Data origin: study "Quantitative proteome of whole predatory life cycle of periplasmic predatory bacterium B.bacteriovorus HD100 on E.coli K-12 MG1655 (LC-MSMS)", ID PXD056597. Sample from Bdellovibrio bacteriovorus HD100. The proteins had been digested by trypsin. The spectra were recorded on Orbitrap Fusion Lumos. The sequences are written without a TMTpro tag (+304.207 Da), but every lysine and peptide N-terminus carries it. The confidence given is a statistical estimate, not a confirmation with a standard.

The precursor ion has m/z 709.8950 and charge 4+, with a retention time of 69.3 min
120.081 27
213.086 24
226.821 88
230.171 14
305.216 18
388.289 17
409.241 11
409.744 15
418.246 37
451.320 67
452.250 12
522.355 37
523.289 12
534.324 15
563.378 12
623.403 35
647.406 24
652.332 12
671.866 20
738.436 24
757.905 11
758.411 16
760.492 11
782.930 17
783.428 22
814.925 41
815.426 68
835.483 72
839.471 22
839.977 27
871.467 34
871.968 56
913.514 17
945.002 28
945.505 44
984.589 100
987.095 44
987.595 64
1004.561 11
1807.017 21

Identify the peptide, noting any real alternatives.
1. M(+15.99)AEEEKTAGGLFIPDTAK	near certain, 99%

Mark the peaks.
120.081 = immonium F; 305.216 = cleaved tag; 409.241 = y5-H2O^2; 418.246 = y5^2; 451.320 = y1; 452.250 = b1; 522.355 = y2; 523.289 = b2; 623.403 = y3; 652.332 = b3; 671.866 = b6^2; 738.436 = y4; 757.905 = b8^2; 758.411 = b8^2 M+1; 814.925 = b10^2; 815.426 = b10^2 M+1; 835.483 = y5; 871.467 = b11^2; 871.968 = b11^2 M+1; 945.002 = b12^2; 945.505 = b12^2 M+1
Further peaks fit a co-eluting peptide: GTAILEDELKK/3 at m/z 710.44, with 534.324 = b3; 647.406 = b4; 760.492 = b5; 1004.561 = b7